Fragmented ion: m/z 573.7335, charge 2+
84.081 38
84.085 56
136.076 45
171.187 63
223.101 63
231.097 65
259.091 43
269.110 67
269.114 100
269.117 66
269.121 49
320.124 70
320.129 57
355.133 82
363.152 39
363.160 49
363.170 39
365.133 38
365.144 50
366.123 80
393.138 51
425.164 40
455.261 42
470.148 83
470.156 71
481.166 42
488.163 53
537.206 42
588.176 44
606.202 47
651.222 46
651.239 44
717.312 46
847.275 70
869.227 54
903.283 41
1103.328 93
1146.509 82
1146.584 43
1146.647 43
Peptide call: EENDYINSY
Confidence in the match: secure
Chemical formula: C49H67N11O21
Monoisotopic mass: 1145.4513 Da
Error: +1.0 ppm
Bonds covered: 4 of 8
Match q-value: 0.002
Source protein: DNA-directed RNA polymerase III subunit RPC7 (POLR3G, O15318)
Protein positions: 195-203
Precursor neutral mass: 1145.452 Da
Order not shown by the fragments: N3-D4, I6-N7, S8-Y9
Fragment assignments:
m/z 269.11: y2
m/z 259.09: b2
m/z 488.16: b4
m/z 651.22: b5
m/z 365.14: y3-H2O
m/z 366.12: y3-NH3
m/z 470.15: b4-H2O
m/z 231.10: a2
m/z 393.14: internal-NDY
m/z 136.08: imm Y

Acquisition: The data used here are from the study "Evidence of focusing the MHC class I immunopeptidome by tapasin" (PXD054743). Organism(s): Homo sapiens. Sample details: strain: LCL 721.220; material: B-lymphoblast cell line; genotype: HLA-B*44:02 with tapasin; extract: MHC class I immunoaffinity purified peptides, acid eluted; fraction: 1. Digestion: none; peptides measured without protease treatment. Data were collected on TripleTOF 5600.